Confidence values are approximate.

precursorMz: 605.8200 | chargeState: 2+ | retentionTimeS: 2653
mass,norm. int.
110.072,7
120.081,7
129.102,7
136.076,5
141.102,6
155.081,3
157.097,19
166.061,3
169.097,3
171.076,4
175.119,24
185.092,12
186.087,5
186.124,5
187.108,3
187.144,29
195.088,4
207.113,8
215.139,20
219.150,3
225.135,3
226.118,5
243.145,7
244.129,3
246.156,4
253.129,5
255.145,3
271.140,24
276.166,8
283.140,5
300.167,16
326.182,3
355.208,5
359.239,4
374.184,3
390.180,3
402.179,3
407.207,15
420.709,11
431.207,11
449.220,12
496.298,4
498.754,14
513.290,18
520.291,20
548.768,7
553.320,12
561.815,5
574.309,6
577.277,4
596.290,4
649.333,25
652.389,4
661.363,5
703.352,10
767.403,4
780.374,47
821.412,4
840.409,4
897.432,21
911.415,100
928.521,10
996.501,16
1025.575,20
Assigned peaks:
m/z 175.119: y1
m/z 574.309: y4
m/z 703.352: y5
m/z 840.409: y6
m/z 420.709: y6++
m/z 897.432: y7
m/z 449.220: y7++
m/z 996.501: y8
m/z 498.754: y8++
m/z 215.139: b2
m/z 187.144: a2
m/z 110.072: immonium H
Best match: TLVGHENWVR [99%]
PTMs: none
Protein: Nuclear distribution protein PAC1 (PAC1, A0A0F7STI2)
Protein positions: 343-352
Protein's organism: Phaffia rhodozyma

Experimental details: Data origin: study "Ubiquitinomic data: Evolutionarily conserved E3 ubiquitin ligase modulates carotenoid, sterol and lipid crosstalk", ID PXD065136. Source organism: Phaffia rhodozyma. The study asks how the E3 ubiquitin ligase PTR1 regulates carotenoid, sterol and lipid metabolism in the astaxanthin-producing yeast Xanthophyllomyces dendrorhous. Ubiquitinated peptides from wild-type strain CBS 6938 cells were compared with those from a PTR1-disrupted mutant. Conditions of this sample: strain: CBS 6938; genotype: wild type; material: cells; time: 12 h culture; extract: K-ε-GG ubiquitin remnant peptide enrichment. Cleaved with trypsin. Tandem mass spectra were obtained on Q Exactive HF-X by means of HCD fragmentation.